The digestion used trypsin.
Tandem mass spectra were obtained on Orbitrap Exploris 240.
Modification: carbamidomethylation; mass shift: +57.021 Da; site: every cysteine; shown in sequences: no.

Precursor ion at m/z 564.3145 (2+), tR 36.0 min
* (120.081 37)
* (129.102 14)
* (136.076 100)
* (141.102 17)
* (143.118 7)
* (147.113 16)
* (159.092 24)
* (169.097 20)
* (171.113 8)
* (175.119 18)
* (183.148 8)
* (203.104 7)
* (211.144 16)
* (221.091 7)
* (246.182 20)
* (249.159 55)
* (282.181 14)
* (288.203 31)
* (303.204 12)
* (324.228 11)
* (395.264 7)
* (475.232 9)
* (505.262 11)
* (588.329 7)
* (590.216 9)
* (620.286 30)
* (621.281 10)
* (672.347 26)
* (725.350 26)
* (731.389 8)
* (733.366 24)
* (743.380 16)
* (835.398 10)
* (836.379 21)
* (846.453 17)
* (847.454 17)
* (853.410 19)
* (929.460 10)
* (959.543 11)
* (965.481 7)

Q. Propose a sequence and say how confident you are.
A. APLLIGCDIR
Estimated confidence: near certain, 99%

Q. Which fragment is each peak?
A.
- 141.102: a2
- 169.097: b2
- 175.119: y1
- 282.181: b3
- 288.203: y2
- 324.228: int PLL
- 395.264: b4
- 620.286: y5
- 733.366: y6
- 846.453: y7
- 847.454: y7 isotope
- 959.543: y8